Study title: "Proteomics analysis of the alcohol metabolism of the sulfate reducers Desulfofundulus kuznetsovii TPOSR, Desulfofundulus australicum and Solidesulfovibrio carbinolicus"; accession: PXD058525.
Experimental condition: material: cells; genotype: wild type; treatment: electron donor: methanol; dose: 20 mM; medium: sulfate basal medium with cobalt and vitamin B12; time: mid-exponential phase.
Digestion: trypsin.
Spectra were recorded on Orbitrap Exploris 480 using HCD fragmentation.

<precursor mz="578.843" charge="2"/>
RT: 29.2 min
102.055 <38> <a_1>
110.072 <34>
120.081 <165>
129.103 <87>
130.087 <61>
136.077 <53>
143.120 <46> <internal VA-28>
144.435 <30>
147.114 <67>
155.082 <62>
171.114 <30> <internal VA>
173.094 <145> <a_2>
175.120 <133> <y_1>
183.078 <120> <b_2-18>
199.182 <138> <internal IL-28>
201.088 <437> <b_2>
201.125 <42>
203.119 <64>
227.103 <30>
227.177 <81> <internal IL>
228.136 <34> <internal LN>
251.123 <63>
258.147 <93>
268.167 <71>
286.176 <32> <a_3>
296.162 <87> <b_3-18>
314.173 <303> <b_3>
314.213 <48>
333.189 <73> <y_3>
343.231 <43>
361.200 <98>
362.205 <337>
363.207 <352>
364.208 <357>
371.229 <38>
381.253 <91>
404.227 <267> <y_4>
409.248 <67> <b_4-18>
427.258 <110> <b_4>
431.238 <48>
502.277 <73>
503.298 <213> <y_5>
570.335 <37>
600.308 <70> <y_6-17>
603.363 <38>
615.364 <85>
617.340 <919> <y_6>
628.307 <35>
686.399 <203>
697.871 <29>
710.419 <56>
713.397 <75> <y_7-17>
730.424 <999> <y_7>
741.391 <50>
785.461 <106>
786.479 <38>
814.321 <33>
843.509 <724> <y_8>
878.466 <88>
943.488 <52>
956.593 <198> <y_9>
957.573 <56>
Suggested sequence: EAILLNVATGR (0.99)
Modifications: none
Theoretical neutral mass: 1155.6612 Da
Matched intensity: 62%
Bonds covered: 8 of 10
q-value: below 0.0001
Stretches of unproven order: E1-A2, T9-G10